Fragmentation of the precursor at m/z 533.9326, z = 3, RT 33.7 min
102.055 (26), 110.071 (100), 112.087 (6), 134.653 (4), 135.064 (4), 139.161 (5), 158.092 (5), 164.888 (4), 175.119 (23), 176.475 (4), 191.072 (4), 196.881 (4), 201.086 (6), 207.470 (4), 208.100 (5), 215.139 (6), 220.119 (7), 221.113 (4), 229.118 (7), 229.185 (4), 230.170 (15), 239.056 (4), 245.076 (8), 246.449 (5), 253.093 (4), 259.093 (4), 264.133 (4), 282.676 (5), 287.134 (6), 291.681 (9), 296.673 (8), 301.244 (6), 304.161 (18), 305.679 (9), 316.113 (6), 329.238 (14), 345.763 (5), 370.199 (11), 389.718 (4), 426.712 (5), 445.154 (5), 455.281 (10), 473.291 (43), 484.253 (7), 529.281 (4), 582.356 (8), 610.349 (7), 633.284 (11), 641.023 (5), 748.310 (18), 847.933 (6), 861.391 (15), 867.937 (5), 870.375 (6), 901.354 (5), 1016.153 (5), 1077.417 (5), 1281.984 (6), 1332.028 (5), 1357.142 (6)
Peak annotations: -
Assignment: no reliable match

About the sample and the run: The origin of the sample is Oryctolagus cuniculus. Experimental condition: strain: New Zealand White; material: left ventricular myocardium; tmt channels: daunorubicin-treated and saline control, 3 animals each. The digestion used trypsin. Fragmentation by HCD; spectra measured on Q Exactive.